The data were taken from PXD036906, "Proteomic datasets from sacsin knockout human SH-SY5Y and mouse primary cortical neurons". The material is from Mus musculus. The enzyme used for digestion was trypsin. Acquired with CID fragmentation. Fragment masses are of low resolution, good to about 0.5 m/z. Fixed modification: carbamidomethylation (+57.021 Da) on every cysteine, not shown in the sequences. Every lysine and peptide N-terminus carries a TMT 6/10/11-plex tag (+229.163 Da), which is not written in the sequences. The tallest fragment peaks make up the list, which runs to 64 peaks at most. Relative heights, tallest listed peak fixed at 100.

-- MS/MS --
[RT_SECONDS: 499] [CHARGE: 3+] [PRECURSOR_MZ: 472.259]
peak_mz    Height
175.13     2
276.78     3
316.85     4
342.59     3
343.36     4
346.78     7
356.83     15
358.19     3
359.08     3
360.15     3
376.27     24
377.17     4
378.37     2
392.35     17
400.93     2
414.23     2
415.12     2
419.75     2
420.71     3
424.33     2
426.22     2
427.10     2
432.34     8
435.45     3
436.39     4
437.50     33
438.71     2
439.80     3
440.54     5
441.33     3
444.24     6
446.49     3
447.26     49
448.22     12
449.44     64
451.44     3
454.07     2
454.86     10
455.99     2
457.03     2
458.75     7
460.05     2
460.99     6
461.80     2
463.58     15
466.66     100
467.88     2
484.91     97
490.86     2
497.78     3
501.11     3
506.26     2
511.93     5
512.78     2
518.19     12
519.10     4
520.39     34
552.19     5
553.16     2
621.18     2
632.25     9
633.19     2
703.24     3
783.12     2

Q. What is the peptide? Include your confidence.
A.
1) HNACANAAK, 99%

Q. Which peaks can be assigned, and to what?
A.
* 356.83 = b4++
* 358.19 = y1-H2O+
* 376.27 = y1+
* 377.17 = y1+ isotope
* 392.35 = b5++
* 432.34 = y6++
* 447.26 = y2+
* 448.22 = y2+ isotope
* 449.44 = b6++
* 484.91 = b7++
* 518.19 = y3+
* 519.10 = y3+ isotope
* 520.39 = b8++
* 552.19 = b3+
* 553.16 = b3+ isotope
* 632.25 = y4+
* 633.19 = y4+ isotope
* 703.24 = y5+

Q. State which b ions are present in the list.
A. b3, b4, b5, b6, b7 and b8.